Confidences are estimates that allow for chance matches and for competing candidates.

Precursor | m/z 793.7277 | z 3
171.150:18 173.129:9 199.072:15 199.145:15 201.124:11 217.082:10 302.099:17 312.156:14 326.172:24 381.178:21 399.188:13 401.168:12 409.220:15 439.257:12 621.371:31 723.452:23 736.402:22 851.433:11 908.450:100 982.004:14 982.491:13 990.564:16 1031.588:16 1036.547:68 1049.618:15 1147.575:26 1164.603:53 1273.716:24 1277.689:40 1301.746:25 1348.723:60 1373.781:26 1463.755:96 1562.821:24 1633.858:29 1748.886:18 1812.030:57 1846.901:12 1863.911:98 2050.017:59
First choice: ESLSVDDAVDALQKGDDLVFSR
Estimated confidence: 99%
Could also be: none
Modifications: none
Elemental formula: C101H163N27O39
Precursor error: +0.5 ppm
Bonds covered: 17 of 21
Protein: Galactokinase (galK, A0A0B7GWT2)
Residues: 270-291
Order not shown by the fragments: E1-S2, L18-V19, F20-R22
Peak annotations:
- 173.129: int. SL-CO
- 199.072: b2-H2O+
- 201.124: int. SL
- 217.082: b2+
- 302.099: int. DDA
- 312.156: b3-H2O+
- 399.188: b4-H2O+
- 401.168: int. VDDA
- 409.220: y3+
- 621.371: y5+
- 736.402: y6+
- 851.433: y7+
- 908.450: y8+
- 982.004: y18++
- 1036.547: y9+
- 1147.575: y10-NH3+
- 1164.603: y10+
- 1277.689: y11+
- 1348.723: y12+
- 1463.755: y13+
- 1562.821: y14+
- 1633.858: y15+
- 1748.886: y16+
- 1846.901: y17-NH3+
- 1863.911: y17+
- 2050.017: y19+

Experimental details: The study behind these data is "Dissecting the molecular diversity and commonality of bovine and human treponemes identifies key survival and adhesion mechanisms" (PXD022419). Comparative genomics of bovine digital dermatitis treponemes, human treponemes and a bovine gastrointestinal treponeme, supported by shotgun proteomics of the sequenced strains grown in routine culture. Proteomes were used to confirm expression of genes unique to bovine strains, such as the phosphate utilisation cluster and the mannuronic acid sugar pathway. Sample conditions: organism: Treponema phagedenis; material: cell pellet. Protein cleavage by trypsin. Instrument of acquisition: Q Exactive.